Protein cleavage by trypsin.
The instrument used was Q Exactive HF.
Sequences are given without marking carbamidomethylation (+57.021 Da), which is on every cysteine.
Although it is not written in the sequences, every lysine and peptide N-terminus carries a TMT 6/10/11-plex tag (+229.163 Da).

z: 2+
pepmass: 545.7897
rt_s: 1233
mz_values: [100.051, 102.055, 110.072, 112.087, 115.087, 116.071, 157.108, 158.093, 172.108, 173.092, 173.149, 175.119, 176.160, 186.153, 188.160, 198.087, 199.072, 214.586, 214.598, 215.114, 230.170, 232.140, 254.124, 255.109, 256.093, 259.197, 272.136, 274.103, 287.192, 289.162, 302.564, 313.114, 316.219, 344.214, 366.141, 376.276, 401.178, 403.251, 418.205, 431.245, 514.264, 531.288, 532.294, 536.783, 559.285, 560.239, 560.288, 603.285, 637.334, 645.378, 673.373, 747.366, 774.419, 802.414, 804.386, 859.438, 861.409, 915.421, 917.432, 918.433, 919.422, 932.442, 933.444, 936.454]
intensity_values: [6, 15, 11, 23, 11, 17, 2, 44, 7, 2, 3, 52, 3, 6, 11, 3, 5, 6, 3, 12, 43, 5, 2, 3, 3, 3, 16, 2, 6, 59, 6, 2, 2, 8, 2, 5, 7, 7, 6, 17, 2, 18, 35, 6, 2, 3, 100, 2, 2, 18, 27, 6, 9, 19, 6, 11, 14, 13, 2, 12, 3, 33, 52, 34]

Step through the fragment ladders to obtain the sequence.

The precursor at m/z 545.7897, charge 2+, has a neutral mass of 1089.565 Da.

The y ladder begins at 19.018 (water plus a proton) and is read from the C-terminus:
y1 175.119: +156.101 = R
y2 232.140: +57.021 = G
y3 289.162: +57.022 = G
y4 418.205: +129.043 = E
y5 531.288: +113.083 = L/I
y7 747.366: +216.078 = a gap (could be D + T, or E + S, in either order)
y8 804.386: +57.020 = G
MH+ - last y ion: 286.19 = G with the terminal +229.16

The b ladder begins at 1.007 (a proton) and is read from the N-terminus:
b1 287.192: +286.185 = G with the terminal +229.16
b2 344.214: +57.022 = G
b3 431.245: +87.031 = S
b4 560.288: +129.043 = E
b5 673.373: +113.085 = L/I
b6 802.414: +129.041 = E
b7 859.438: +57.024 = G
From the final b ion to the full peptide (MH+, water subtracted): 213.12 = a gap (could be G + R, or N + V, in either order)

Matched to GGSEIEGGR, 1089.562 Da calc. Telling L from I takes more than these masses.

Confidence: 99%
Matched peaks:
175.119  y1
232.140  y2
289.162  y3
418.205  y4
531.288  y5
747.366  y7
804.386  y8
287.192  b1
344.214  b2
431.245  b3
560.288  b4
673.373  b5
802.414  b6
859.438  b7
157.108  y1-H2O
158.093  y1-NH3
215.114  y2-NH3
272.136  y3-NH3
401.178  y4-NH3
514.264  y5-NH3
259.197  a1
316.219  a2
403.251  a3
532.294  a4
645.378  a5
774.419  a6
536.783  precursor-H2O^2
256.093  internal-GSE-H2O
274.103  internal-GSE
102.055  immonium E
112.087  immonium R-NH3
230.170  tag ion